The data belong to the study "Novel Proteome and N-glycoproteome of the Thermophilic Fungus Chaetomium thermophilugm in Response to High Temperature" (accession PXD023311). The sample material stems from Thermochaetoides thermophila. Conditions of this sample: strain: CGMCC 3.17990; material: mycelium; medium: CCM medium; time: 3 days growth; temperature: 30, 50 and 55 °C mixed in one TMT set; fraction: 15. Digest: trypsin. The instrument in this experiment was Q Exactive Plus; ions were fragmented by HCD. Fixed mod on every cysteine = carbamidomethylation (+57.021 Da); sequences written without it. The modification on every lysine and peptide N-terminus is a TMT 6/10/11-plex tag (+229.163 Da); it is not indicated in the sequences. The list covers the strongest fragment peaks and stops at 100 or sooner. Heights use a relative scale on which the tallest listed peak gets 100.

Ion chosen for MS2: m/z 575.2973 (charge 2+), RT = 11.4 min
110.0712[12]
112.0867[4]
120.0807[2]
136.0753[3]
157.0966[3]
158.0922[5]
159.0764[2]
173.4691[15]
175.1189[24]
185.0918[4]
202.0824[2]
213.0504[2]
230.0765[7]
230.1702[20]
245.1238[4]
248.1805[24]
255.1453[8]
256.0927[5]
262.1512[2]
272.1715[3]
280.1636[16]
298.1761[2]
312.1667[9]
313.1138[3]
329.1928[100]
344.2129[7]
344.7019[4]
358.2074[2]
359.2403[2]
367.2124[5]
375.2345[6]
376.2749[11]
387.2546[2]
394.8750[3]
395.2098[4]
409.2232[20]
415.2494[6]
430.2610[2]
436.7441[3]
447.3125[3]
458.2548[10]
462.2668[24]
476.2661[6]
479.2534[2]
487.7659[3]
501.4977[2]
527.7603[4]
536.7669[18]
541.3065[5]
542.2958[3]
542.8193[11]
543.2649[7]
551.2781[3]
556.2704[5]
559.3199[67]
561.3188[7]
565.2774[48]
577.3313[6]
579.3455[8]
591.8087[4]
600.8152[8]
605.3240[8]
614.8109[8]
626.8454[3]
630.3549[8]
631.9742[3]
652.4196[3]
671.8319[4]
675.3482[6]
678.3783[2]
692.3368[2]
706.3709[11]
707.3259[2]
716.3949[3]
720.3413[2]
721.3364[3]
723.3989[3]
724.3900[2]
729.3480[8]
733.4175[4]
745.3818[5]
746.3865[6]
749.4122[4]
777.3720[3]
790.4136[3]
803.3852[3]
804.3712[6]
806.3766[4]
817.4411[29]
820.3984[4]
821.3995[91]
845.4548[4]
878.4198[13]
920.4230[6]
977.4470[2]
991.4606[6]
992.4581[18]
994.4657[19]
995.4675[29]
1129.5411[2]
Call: NNFTDGPR
Posterior probability: 99%
Calculated mass: 1148.5777 Da
Matched intensity: 36%
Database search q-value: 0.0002
Organism: Chaetomium thermophilum
Precursor neutral mass: 1148.580 Da
Order not shown by the fragments: none
Assignments: 112.0867: imm. R-NH3, 120.0807: imm. F, 158.0922: y1-NH3, 175.1189: y1, 230.1702: whole tag, 255.1453: y2-NH3, 272.1715: y2, 312.1667: y3-NH3, 329.1928: y3, 344.2129: b1, 430.2610: a2, 458.2548: b2, 577.3313: a3, 605.3240: b3, 678.3783: a4, 692.3368: y6, 706.3709: b4, 803.3852: b5-H2O, 804.3712: b5-NH3, 806.3766: y7, 821.3995: b5, 878.4198: b6